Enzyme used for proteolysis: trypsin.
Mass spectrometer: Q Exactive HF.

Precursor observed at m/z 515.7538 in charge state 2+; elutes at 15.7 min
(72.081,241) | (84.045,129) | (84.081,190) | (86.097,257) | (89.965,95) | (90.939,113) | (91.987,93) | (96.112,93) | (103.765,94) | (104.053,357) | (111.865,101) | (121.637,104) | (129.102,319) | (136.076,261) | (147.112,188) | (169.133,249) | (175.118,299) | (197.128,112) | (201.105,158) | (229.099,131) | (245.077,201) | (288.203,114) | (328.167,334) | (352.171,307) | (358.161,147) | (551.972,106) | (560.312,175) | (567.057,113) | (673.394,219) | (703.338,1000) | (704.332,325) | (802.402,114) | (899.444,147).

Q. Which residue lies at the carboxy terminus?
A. Arginine, written R.

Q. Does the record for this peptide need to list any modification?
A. No, none to report.

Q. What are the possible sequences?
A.
1. MPVPENTSR (confidence 0.98)

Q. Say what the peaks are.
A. 175.118 y1 | 703.338 y6 | 352.171 y6++ | 802.402 y7 | 899.444 y8 | 229.099 b2 | 328.167 b3 | 201.105 a2 | 169.133 PV-CO internal | 197.128 PV internal | 72.081 imm V | 84.045 imm E-H2O | 104.053 imm M

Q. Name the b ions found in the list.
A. b2 and b3.